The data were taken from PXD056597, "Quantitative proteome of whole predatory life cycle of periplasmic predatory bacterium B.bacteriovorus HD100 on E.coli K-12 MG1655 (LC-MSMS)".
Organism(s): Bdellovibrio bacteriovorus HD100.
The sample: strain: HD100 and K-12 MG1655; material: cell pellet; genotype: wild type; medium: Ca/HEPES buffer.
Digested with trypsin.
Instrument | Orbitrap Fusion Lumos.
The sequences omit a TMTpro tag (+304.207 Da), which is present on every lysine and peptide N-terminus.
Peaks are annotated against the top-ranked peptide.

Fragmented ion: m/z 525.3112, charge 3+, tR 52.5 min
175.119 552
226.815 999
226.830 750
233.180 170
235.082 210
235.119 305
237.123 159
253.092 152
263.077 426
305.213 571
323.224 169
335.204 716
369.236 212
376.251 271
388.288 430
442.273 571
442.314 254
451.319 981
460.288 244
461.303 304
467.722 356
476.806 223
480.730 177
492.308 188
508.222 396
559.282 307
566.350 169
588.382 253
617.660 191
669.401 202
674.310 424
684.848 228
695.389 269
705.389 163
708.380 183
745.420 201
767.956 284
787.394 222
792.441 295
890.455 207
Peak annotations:
451.319 → y1
566.350 → y2
695.389 → y3
792.441 → y4
442.273 → b1
669.401 → b3
335.204 → b3(2+)
305.213 → whole tag
Assignment: HLNLPEDK
Confidence: 99%
Modified residues: only the fixed ones
Elemental formula: C58[13C]14H118N14[15N]4O20
Theoretical neutral mass: 1572.9121 Da
Precursor error: -0.2 ppm
Cleavages seen: 6 of 7
From protein: Calcineurin-like phosphoesterase domain-containing protein (Bd0054, Q6MRM2)
Observed mass: 1572.912 Da